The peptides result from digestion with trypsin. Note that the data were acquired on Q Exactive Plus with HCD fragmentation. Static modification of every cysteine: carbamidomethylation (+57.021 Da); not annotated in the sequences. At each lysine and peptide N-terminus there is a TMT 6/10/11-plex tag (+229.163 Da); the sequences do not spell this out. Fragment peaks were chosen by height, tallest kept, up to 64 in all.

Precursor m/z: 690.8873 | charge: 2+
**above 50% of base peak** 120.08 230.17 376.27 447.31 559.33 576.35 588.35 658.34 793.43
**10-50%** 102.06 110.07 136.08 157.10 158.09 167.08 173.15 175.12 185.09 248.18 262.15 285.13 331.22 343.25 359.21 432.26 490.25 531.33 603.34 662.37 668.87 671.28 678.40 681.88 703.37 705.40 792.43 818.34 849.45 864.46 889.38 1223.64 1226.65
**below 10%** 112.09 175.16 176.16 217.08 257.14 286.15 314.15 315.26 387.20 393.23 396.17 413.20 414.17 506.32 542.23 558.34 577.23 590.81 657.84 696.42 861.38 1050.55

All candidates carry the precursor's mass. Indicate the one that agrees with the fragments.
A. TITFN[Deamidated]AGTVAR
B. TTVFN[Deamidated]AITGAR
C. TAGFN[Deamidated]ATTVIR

TTVFN[Deamidated]AITGAR, listed as B.

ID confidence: secure
Ions assigned:
- 230.17: whole tag
- 588.35: y6
- 120.08: Imm-F
- 793.43: b5
- 175.12: y1
- 531.33: b3
- 331.22: b1
- 681.88: precursor-H2O++
- 703.37: y7
- 864.46: b6
- 432.26: b2
- 678.40: b4
- 158.09: y1-NH3
- 1050.55: y10
- 286.15: y3-NH3
- 387.20: y4-NH3
- 112.09: Imm-R-NH3